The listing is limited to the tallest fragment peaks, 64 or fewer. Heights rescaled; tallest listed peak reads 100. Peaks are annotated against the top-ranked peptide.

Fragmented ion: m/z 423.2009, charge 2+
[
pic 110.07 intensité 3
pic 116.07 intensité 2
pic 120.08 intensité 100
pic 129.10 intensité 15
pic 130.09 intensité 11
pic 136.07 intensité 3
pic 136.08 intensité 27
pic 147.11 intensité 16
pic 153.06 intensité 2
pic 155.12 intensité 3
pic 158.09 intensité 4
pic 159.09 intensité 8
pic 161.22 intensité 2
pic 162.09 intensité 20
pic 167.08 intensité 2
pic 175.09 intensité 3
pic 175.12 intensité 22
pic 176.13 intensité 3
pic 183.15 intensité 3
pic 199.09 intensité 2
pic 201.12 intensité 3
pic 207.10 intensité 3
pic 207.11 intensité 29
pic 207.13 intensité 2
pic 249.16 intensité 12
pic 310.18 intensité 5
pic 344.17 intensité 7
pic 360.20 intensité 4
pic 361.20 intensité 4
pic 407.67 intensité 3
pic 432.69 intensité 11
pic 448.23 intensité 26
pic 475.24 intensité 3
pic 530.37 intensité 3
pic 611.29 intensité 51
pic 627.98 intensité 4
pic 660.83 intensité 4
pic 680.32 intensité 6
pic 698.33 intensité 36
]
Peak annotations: 120.08 -> F immonium; 136.08 -> Y immonium; 158.09 -> y1-NH3; 159.09 -> W immonium; 175.12 -> y1; 207.11 -> a2; 344.17 -> y2-NH3; 361.20 -> y2; 448.23 -> y3; 611.29 -> y4; 680.32 -> y5-H2O; 698.33 -> y5
Sequences that fit:
1. FSYSWR	0.99
Modifications: none
Formula: C41H52N10O10
Calculated mass: 844.3868 Da
Precursor mass error: +0.5 ppm
Explained intensity: 68%
Bond coverage: 5 of 5
Source protein: Set1/Ash2 histone methyltransferase complex subunit ASH2 (ASH2L, Q9UBL3)
Residues: 456-461
Protein's organism: Homo sapiens
Residues the ladder does not order: none

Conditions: The sample analysed here came from Homo sapiens. Protease for the digest: trypsin. Which fragmentation method? HCD.